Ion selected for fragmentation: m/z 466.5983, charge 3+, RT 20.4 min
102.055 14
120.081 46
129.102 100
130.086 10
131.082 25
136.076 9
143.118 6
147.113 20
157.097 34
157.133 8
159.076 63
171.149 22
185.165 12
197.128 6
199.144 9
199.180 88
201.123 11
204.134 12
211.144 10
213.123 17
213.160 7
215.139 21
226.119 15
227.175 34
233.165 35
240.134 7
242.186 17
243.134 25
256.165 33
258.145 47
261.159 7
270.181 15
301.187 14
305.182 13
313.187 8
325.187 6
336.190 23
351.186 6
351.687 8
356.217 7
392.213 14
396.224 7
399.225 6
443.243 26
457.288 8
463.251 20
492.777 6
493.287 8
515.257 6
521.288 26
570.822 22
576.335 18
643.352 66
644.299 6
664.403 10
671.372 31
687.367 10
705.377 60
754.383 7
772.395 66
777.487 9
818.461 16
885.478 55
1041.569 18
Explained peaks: 147.11: y1 +K, 204.13: y2 +G, 301.19: y3 +P, 457.29: y4 +R, 643.35: y6 +GE, 772.40: y7 +E, 885.48: y8 +L, 443.24: y8(2+), 492.78: y9(2+) +V, 1041.57: y10 +G, 521.29: y10(2+), 570.82: y11(2+) +V, 159.08: b2 +TG, 258.15: b3 +V, 129.10: y1-H2O, 130.09: y1-NH3, 754.38: y7-H2O, 240.13: b3-H2O, 396.22: b5-H2O, 131.08: a2, 256.17: int GVV, 270.18: int GVL, 313.19: int GVVG, 399.23: int GVLE, 102.06: imm(E)
Possible identities:
  TGVVGVLEGERPGK (prob. 99%)
Chemical formula: C60H104N18O20
Error: +4.0 ppm
Explained intensity: 49%
Bond coverage: 11 of 13
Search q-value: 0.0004
Protein: Amidohydrolase (Cthe_2073, A3DH51)
Location: 59-72
Observed mass: 1396.773 Da
Residues whose order the peaks leave open: T1-G2, G9-E10

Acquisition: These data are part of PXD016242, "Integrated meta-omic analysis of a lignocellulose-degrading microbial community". Sample conditions: organism: SEM1b microbial consortium (Ruminiclostridium thermocellum, Coprothermobacter proteolyticus, Methanothermobacter thermautotrophicus and others); material: cells from culture; medium: spruce cellulose medium; time: 38 h. Protein cleavage by trypsin. Which instrument and fragmentation? Q Exactive and HCD.